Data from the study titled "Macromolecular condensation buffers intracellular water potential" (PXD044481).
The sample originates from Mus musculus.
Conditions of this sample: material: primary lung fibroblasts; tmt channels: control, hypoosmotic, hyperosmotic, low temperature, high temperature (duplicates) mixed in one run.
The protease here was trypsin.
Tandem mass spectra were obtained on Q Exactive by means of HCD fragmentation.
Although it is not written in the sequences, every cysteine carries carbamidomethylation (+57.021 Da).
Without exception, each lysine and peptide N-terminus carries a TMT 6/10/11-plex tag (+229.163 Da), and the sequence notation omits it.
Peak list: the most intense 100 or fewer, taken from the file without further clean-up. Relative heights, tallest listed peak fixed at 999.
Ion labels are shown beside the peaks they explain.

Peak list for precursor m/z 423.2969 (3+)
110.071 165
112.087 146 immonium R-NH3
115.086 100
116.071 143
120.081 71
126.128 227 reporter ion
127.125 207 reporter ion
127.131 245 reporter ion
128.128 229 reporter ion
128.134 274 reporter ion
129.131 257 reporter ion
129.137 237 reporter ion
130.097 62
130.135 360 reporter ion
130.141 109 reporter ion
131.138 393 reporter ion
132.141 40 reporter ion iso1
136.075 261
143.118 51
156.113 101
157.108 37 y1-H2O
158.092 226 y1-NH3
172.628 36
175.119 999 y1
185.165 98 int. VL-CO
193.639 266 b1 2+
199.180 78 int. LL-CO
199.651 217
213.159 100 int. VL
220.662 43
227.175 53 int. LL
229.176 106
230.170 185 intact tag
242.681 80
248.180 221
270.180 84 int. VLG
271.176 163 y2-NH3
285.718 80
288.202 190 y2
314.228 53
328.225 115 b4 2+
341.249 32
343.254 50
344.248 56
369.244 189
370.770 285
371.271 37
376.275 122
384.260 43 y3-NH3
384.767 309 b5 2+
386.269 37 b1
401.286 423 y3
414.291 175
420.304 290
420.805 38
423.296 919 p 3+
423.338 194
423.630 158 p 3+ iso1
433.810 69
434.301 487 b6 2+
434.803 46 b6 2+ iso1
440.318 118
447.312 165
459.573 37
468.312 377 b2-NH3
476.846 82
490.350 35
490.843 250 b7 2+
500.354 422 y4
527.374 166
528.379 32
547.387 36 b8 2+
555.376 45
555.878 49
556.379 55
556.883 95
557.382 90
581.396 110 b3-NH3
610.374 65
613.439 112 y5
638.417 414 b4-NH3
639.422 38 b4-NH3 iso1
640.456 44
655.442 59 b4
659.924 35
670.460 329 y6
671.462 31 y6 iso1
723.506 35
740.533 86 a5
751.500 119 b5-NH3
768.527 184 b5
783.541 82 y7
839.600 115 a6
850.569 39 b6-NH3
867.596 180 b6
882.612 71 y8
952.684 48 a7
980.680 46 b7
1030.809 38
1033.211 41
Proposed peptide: RVLGLVLLR
Probability: 99%
Also possible: none in contention
Mods: only the fixed ones
Precursor mass error: -1.1 ppm
Backbone bonds with an ion: 8 of 8
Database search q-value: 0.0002
Observed mass: 1266.869 Da
Order not shown by the fragments: none